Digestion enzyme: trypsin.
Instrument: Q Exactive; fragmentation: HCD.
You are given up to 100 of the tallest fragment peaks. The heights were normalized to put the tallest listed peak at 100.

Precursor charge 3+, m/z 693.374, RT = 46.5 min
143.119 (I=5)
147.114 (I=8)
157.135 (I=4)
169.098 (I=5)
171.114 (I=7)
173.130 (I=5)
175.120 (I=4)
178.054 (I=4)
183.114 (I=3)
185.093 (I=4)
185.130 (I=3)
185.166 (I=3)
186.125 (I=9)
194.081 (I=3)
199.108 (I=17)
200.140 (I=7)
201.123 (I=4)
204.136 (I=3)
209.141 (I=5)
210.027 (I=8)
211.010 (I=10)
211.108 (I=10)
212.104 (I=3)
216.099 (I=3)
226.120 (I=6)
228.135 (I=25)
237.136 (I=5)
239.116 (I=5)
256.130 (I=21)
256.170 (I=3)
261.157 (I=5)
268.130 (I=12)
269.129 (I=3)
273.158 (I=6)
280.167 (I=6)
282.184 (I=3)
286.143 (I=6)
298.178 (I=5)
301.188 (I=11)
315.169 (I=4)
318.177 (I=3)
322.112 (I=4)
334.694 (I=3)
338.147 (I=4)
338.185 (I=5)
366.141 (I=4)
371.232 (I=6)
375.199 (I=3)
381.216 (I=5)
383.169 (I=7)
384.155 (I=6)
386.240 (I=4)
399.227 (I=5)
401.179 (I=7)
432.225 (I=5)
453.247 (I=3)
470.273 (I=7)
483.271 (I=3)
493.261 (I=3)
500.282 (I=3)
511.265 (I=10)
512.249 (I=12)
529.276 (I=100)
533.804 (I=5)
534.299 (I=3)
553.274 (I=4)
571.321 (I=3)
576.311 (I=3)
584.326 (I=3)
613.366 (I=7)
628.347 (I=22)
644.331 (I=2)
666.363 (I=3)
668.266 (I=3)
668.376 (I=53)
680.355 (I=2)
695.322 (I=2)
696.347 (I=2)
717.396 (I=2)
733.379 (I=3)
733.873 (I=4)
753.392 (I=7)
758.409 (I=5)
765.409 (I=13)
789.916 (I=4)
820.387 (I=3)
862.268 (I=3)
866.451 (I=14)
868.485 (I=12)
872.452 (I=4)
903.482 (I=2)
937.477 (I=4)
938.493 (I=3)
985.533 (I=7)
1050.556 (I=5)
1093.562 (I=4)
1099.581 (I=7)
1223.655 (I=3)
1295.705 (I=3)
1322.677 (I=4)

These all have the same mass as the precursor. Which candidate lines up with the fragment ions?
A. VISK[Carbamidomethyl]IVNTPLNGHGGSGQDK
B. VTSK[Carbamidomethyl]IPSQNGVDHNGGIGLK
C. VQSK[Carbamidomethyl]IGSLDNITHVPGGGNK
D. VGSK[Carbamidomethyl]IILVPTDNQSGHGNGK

Answer: C

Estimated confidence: good
Fragment annotation: 143.119 -> IG-CO internal, 147.114 -> y(1), 171.114 -> IG internal, 173.130 -> SL-CO internal, 183.114 -> SL-H2O internal, 200.140 -> a(2), 201.123 -> SL internal, 209.141 -> HV-CO internal, 211.108 -> b(2)-NH3, 212.104 -> PGG internal, 216.099 -> QS internal, 228.135 -> b(2), 237.136 -> HV internal, 239.116 -> TH internal, 261.157 -> y(2), 273.158 -> SK[Carbamidomethyl] internal, 298.178 -> b(5)-H2O++, 315.169 -> b(3), 318.177 -> y(3), 338.185 -> THV internal, 371.232 -> IGSL internal, 375.199 -> y(4), 383.169 -> PGGGN internal, 386.240 -> SK[Carbamidomethyl]I internal, 432.225 -> y(5), 493.261 -> b(9)++, 500.282 -> b(4), 512.249 -> y(6)-NH3, 529.276 -> y(6), 613.366 -> b(5), 628.347 -> y(7), 696.347 -> y(14)-NH3++, 733.379 -> y(15)++, 765.409 -> y(8), 789.916 -> y(16)++, 866.451 -> y(9), 872.452 -> b(17)-NH3++, 985.533 -> b(9), 1093.562 -> y(11), 1099.581 -> b(10), 1295.705 -> b(12)-H2O